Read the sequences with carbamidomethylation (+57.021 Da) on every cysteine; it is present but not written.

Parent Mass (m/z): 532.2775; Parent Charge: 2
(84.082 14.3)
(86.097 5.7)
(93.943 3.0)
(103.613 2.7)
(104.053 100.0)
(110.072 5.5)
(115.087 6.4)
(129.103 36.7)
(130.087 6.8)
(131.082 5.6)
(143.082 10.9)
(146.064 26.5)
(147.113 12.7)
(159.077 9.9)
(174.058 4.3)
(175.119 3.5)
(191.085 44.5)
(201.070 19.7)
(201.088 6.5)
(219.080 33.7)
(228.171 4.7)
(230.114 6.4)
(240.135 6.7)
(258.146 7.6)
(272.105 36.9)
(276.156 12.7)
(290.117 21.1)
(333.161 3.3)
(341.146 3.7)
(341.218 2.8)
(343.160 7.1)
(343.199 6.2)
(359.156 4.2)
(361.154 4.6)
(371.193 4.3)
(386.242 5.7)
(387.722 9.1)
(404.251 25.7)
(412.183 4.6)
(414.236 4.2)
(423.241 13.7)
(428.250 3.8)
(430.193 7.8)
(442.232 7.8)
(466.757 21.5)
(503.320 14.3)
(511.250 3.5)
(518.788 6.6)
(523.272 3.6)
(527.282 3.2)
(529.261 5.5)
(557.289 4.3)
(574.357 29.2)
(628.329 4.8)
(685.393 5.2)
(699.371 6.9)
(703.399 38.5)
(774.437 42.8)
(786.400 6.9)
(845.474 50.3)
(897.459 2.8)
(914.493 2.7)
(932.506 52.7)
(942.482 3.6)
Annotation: [(147.113, "y1+"), (276.156, "y2+"), (404.251, "y3+"), (503.320, "y4+"), (574.357, "y5+"), (703.399, "y6+"), (774.437, "y7+"), (387.722, "y7++"), (845.474, "y8+"), (423.241, "y8++"), (932.506, "y9+"), (466.757, "y9++"), (219.080, "b2+"), (290.117, "b3+"), (361.154, "b4+"), (129.103, "y1-H2O+"), (130.087, "y1-NH3+"), (258.146, "y2-H2O+"), (386.242, "y3-H2O+"), (685.393, "y6-H2O+"), (343.199, "y6-H2O++"), (414.236, "y8-H2O++"), (914.493, "y9-H2O+"), (201.070, "b2-H2O+"), (272.105, "b3-H2O+"), (191.085, "a2+"), (333.161, "a4+"), (523.272, "p-H2O++"), (115.087, "internal-AA-CO"), (131.082, "internal-SA-CO"), (143.082, "internal-AA"), (159.077, "internal-SA"), (201.088, "internal-AE"), (228.171, "internal-VK"), (230.114, "internal-SAA"), (343.160, "internal-AAEA"), (359.156, "internal-SAAE"), (371.193, "internal-AEAV"), (428.250, "internal-EAVK"), (84.082, "immonium K-NH3"), (104.053, "immonium M")]
Assignment: MSAAEAVKEK
Confidence: near certain, 99%
Other candidates: n/a
Elemental formula: C44H78N12O16S | Calculated mass: 1062.5379 Da | Share of listed intensity explained: 85% | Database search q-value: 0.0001 | From protein: Desmoplakin (DSP, P15924) | Organism: Homo sapiens | Measured neutral mass: 1062.540 Da

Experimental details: Sample from Homo sapiens. The sample: material: healthy skin; clinical group: healthy volunteer. The proteins were cleaved with trypsin. Instrument: Q Exactive; fragmentation: HCD.